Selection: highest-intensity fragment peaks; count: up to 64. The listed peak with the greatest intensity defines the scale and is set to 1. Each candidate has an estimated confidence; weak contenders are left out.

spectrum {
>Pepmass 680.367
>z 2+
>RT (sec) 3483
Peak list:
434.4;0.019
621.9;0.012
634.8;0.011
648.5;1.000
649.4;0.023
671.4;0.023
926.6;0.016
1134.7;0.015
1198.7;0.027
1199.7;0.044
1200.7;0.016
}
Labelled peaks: b1 at 434.4 | precursor-H2O^2+ at 671.4
ID: (+304.21)-EISSM(+15.99)VAFR [0.90]
Bond coverage: 1 of 8
Measured neutral mass: 1358.719 Da

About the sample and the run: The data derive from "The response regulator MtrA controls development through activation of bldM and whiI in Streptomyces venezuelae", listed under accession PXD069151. Sample organism: Streptomyces venezuelae. Mycelium from 5-day agar colonies lysed (SDS, French press, boiling), methanol/chloroform precipitated, trypsin digested, TMT16plex (12 channels) labelled, pooled, high-pH reversed-phase fractionated, analysed on Orbitrap Eclipse with RTS. Sample details: strain: NRRL B-65442; material: mycelium from agar colonies; time: 5 days; mixed channels: wild type and mtrA deletion, each on MYM agar and R2YE agar; genome: NZ_CP018074.1. Cleaved with trypsin. Spectra from Orbitrap Eclipse, fragmentation method CID. MS2 resolution: low (0.5 m/z tolerance).